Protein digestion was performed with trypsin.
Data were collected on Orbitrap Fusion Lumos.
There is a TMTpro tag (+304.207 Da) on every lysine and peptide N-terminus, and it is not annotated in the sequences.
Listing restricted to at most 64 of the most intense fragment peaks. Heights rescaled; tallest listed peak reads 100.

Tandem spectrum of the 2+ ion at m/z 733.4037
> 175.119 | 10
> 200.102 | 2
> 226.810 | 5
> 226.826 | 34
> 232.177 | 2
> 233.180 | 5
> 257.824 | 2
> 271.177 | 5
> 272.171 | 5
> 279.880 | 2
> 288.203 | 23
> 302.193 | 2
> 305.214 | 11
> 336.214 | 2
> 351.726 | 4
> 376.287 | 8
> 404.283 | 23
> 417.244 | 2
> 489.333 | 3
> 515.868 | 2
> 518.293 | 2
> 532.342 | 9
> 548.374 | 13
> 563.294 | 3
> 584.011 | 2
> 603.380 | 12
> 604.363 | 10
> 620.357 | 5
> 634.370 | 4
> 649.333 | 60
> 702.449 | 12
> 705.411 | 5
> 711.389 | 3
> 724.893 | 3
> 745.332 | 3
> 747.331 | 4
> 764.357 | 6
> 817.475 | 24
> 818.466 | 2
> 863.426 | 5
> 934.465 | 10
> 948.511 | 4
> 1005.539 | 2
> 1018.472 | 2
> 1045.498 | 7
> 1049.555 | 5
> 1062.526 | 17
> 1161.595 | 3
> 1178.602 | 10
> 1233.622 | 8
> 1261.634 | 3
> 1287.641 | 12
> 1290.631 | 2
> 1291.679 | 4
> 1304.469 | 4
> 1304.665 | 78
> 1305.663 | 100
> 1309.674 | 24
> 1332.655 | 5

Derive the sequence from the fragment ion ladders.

Neutral precursor mass: 1464.793 Da, from m/z 733.4037 at charge 2+.

y series from the C-terminal end, starting value H2O + H+ (19.018):
y1 175.119: +156.101 = R
y2 288.203: +113.084 = L/I
y3 417.244: +129.041 = E
y4 518.293: +101.049 = T
y5 649.333: +131.040 = M
y6 764.357: +115.024 = D
y7 863.426: +99.069 = V
y8 934.465: +71.039 = A
y9 1062.526: +128.061 = Q
MH+ exceeds the last y ion by 403.27, corresponding to V with the terminal +304.21

b ions in order from the N-terminus, measured from a proton (1.007):
b1 404.283: +403.276 = V with the terminal +304.21
b2 532.342: +128.059 = Q
b3 603.380: +71.038 = A
b4 702.449: +99.069 = V
b5 817.475: +115.026 = D
b6 948.511: +131.036 = M
b7 1049.555: +101.044 = T
b8 1178.602: +129.047 = E
b9 1291.679: +113.077 = L/I
From the last b ion to the whole peptide (MH+ - H2O): 156.11 = R

Assigned peptide VQAVDMTELR, theoretical mass 1464.793 Da. The mass differences alone cannot distinguish L from I.

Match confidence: 99%
Peak assignments: {"175.119": "y_1", "200.102": "internal-QA", "271.177": "y_2-NH3", "288.203": "y_2", "305.214": "cleaved tag", "376.287": "a_1", "404.283": "b_1", "417.244": "y_3", "518.293": "y_4", "532.342": "b_2", "603.380": "b_3", "649.333": "y_5", "702.449": "b_4", "724.893": "precursor-NH3^2+", "747.331": "y_6-NH3", "764.357": "y_6", "817.475": "b_5", "863.426": "y_7", "934.465": "y_8", "948.511": "b_6", "1045.498": "y_9-NH3", "1049.555": "b_7", "1062.526": "y_9", "1178.602": "b_8", "1291.679": "b_9"}